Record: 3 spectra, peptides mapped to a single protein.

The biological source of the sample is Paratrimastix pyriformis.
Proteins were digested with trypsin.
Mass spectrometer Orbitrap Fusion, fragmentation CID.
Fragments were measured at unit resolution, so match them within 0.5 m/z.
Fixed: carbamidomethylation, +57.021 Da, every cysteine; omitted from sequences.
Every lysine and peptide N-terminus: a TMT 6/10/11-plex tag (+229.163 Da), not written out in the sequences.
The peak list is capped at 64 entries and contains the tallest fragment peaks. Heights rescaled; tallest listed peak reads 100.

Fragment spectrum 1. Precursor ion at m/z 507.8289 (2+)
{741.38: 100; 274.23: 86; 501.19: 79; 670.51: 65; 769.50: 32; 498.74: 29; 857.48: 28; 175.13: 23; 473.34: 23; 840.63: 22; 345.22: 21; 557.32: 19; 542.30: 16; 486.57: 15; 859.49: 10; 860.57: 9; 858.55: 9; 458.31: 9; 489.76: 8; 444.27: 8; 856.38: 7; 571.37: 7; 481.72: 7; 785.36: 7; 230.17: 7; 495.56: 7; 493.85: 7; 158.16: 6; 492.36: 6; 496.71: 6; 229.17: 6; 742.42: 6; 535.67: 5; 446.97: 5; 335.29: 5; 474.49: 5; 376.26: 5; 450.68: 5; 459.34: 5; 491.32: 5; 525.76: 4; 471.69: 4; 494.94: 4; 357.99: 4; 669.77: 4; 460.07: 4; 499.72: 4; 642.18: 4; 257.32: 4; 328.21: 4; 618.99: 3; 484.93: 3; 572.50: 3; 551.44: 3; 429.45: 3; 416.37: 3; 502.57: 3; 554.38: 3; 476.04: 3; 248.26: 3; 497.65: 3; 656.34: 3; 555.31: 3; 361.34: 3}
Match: DVLLVAR
Chance of being right: 98%
Matched peaks:
* 175.13 = y1
* 458.31 = y4
* 571.37 = y5
* 670.51 = y6
* 444.27 = b2
* 557.32 = b3
* 769.50 = b5
* 840.63 = b6
* 158.16 = y1-NH3
* 229.17 = y2-NH3
* 328.21 = y3-NH3
* 554.38 = y5-NH3
* 416.37 = a2
* 345.22 = b1 or y3
* 498.74 = precursor-H2O++
* 572.50 = y5 iso1

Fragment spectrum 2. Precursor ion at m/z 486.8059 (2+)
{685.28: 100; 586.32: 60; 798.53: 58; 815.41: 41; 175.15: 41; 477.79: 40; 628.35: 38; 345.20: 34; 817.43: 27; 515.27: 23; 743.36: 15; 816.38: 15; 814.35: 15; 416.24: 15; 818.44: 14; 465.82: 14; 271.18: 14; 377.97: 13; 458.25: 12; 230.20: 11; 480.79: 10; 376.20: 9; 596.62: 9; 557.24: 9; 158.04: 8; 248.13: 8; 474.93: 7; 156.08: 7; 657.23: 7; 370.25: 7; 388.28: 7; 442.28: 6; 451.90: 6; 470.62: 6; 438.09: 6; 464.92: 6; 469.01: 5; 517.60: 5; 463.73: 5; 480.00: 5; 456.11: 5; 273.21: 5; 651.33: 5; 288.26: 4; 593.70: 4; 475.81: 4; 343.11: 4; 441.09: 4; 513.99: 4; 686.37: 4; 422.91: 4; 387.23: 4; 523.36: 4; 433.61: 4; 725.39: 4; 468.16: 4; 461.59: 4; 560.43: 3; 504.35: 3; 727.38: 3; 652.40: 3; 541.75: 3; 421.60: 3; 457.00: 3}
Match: DAVAVLR
Chance of being right: 99%
Matched peaks:
* 175.15 = y1
* 288.26 = y2
* 387.23 = y3
* 458.25 = y4
* 557.24 = y5
* 628.35 = y6
* 345.20 = b1
* 416.24 = b2
* 515.27 = b3
* 586.32 = b4
* 685.28 = b5
* 798.53 = b6
* 158.04 = y1-NH3
* 271.18 = y2-NH3
* 370.25 = y3-NH3
* 388.28 = a2
* 477.79 = precursor-H2O++
* 686.37 = b5 iso1

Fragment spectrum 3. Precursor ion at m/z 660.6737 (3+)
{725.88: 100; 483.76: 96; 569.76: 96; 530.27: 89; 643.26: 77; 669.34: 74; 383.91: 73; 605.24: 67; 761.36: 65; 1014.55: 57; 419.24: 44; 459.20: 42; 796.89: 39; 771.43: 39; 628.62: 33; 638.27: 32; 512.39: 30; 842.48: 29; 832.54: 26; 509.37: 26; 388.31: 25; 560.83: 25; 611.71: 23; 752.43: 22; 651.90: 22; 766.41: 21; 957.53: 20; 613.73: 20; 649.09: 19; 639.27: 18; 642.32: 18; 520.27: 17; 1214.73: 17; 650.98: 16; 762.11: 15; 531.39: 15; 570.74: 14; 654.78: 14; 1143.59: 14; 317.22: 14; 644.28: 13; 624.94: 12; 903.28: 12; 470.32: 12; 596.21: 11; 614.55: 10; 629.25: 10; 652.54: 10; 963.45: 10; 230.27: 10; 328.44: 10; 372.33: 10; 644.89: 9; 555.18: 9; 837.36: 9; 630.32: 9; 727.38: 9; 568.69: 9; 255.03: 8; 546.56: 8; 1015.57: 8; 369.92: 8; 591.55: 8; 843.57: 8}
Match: AAHEQAEGDAQLAAAAAR
Chance of being right: 99%
Matched peaks:
* 317.22 = y3
* 388.31 = y4
* 459.20 = y5
* 230.27 = y5++
* 530.27 = y6
* 643.26 = y7
* 771.43 = y8
* 842.48 = y9
* 957.53 = y10
* 1014.55 = y11
* 1143.59 = y12
* 1214.73 = y13
* 372.33 = b2
* 509.37 = b3
* 638.27 = b4
* 766.41 = b5
* 383.91 = b5++
* 837.36 = b6
* 419.24 = b6++
* 483.76 = b7++
* 512.39 = b8++
* 569.76 = b9++
* 605.24 = b10++
* 669.34 = b11++
* 725.88 = b12++
* 761.36 = b13++
* 796.89 = b14++
* 832.54 = b15++
* 727.38 = y15-H2O++
* 752.43 = b13-H2O++
* 560.83 = b9-H2O++ or y17+++
* 654.78 = precursor-H2O+++
* 531.39 = y6 iso1
* 644.28 = y7 iso1
* 843.57 = y9 iso1
* 1015.57 = y11 iso1

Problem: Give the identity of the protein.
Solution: Vacuolar protein 8 (PAPYR_2405, A0ABQ8UQA5).